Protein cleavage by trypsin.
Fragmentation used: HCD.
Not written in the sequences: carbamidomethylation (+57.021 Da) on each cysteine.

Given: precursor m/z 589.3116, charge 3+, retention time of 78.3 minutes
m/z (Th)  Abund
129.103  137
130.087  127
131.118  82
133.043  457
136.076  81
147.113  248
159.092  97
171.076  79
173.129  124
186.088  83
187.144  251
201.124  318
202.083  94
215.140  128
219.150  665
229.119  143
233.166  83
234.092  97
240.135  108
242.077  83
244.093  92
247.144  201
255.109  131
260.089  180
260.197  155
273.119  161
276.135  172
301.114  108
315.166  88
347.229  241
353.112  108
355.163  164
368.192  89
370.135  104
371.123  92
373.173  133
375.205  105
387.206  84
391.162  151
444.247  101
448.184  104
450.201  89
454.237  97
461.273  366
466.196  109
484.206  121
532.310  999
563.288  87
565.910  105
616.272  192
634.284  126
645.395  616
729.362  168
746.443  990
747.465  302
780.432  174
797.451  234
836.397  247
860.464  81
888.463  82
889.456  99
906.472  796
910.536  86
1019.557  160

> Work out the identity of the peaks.
147.113 is y1 +K, 260.197 is y2 +L, 347.229 is y3 +S, 461.273 is y4 +N, 532.310 is y5 +A, 645.395 is y6 +L, 746.443 is y7 +T, 906.472 is y8 +C, 1019.557 is y9 +L, 247.144 is b2 +VF, 375.205 is b3 +Q, 634.284 is b6 +DGS, 129.103 is y1-H2O, 130.087 is y1-NH3, 444.247 is y4-NH3, 888.463 is y8-H2O, 616.272 is b6-H2O, 729.362 is b7-H2O, 219.150 is a2, 173.129 is int(SL-CO), 186.088 is int(AN), 187.144 is int(TL-CO), 201.124 is int(SL), 202.083 is int(NS), 215.140 is int(TL), 242.077 is int(DGS-H2O), 244.093 is int(QD), 255.109 is int(ANS-H2O), 260.089 is int(DGS), 273.119 is int(ANS), 276.135 is int(FQ), 301.114 is int(QDG), 315.166 is int(NSL), 373.173 is int(DGSL), 387.206 is int(LLC), 391.162 is int(FQD), 448.184 is int(FQDG), 133.043 is immonium C(cam)

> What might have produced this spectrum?
1. VFQDGSLLCTLANSLK - high, 99%

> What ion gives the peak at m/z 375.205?
It is b3 at m/z 375.205: the first 3 residues (VFQ), charge 1+.

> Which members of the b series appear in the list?
b2, b3 and b6.

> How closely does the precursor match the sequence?
That is an error of +2.8 ppm, since the calculated m/z is 589.3100.